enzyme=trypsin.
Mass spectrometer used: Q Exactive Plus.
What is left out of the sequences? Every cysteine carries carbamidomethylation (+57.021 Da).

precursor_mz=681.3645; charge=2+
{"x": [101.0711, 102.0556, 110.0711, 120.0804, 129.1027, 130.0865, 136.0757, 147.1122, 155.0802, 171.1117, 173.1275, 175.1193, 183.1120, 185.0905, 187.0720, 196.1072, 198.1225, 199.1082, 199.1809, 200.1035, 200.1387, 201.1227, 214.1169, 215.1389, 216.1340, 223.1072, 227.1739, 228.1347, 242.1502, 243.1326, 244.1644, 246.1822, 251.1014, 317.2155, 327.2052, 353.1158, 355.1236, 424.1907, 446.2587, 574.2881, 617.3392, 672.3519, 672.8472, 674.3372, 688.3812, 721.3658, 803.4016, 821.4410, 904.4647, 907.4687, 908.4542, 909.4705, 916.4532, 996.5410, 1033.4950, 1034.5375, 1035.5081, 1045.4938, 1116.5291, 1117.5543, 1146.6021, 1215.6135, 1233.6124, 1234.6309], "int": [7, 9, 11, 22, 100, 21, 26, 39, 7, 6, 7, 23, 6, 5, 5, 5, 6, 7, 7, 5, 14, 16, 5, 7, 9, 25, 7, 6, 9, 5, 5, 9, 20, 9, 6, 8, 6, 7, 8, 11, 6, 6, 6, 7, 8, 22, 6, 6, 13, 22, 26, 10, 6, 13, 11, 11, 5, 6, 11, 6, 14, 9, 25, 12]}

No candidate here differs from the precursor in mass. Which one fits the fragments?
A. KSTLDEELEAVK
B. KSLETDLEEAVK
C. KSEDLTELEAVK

B, peptide KSLETDLEEAVK.

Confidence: 0.99
Explained peaks:
102.0556,Imm-E
129.1027,y1-H2O
130.0865,y1-NH3
147.1122,y1
198.1225,b2-H2O
199.1082,b2-NH3
216.1340,b2
246.1822,y2
317.2155,y3
446.2587,y4
672.3519,prec-H2O++
672.8472,prec-NH3++
674.3372,b6
688.3812,y6
803.4016,y7
904.4647,y8
916.4532,b8
1033.4950,y9
1045.4938,b9
1116.5291,b10
1146.6021,y10
1215.6135,b11
1233.6124,y11